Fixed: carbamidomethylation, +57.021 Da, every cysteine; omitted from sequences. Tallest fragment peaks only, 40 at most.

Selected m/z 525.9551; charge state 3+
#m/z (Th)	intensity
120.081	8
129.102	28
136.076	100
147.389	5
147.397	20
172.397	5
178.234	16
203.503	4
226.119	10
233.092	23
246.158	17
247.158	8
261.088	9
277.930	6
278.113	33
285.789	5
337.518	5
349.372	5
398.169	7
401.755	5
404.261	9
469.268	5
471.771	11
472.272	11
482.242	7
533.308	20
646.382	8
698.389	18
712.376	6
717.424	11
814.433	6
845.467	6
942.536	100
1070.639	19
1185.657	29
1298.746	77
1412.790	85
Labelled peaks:
m/z 404.26: y3 +TRK
m/z 533.31: y4 +E
m/z 646.38: y5 +L
m/z 717.42: y6 +A
m/z 942.54: y8 +PQ
m/z 471.77: y8(2+)
m/z 1070.64: y9 +K
m/z 1185.66: y10 +D
m/z 1298.75: y11 +I
m/z 1412.79: y12 +N
m/z 278.11: b2 +YN
m/z 129.10: y1-H2O
m/z 698.39: y12-NH3(2+)
m/z 261.09: b2-NH3
m/z 226.12: int(PQ)
m/z 136.08: imm Y
m/z 472.27: y8(2+) 13C
Proposed peptide: YNIDKPQALETRK (99%)
Molecular formula: C69H114N20O22
Error: +1.2 ppm
Bond coverage: 9 of 12
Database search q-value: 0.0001
Organism: Trichoplusia ni
Order not shown by the fragments: P6-Q7, T11-K13

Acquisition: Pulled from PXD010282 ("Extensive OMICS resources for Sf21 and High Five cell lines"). Species in the dataset: Spodoptera frugiperda and Trichoplusia ni. Conditions of this sample: strain: High Five; material: cells; extract: tryptic peptides, high pH reversed-phase prefractionated; method: MaxQuant Andromeda peak list, HCD FTMS. The digest was prepared with trypsin. Fragment peaks have been charge-reduced to 1+ wherever their charge could be determined.